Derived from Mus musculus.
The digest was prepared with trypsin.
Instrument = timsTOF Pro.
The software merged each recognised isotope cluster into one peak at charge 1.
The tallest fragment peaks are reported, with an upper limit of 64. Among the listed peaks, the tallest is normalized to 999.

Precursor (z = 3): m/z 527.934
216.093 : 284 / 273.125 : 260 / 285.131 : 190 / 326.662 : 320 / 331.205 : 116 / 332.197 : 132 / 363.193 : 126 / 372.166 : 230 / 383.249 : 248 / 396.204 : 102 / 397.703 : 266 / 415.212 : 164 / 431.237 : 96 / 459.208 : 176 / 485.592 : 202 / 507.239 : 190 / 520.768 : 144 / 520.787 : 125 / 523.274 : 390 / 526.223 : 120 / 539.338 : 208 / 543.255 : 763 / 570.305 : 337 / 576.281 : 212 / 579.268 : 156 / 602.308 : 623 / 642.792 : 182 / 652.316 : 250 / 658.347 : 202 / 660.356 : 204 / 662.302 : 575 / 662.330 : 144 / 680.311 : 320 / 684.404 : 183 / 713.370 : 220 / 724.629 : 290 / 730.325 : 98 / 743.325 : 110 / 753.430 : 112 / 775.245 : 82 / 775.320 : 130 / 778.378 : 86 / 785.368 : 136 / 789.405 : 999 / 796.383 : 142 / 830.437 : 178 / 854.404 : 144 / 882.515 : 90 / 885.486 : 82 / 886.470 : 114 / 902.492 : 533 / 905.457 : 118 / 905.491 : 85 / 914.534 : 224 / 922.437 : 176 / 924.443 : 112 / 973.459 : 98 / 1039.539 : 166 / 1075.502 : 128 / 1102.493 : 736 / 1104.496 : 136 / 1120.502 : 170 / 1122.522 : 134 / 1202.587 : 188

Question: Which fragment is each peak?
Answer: 660.36 is y_6 | 789.41 is y_7 +E | 902.49 is y_8 +L | 1039.54 is y_9 +H | 1202.59 is y_10 +Y | 658.35 is y_11 2+ +L | 543.26 is b_4 | 680.31 is b_5 +H | 922.44 is b_7 +LE | 662.30 is b_5-H2O | 1120.50 is b_9-H2O | 652.32 is a_5 | 459.21 is int. LESE

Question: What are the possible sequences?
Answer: EHLYHLESELSPK, 0.99

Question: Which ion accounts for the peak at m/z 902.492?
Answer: That peak, m/z 902.492, is y_8: the last 8 residues (LESELSPK), charge 1+.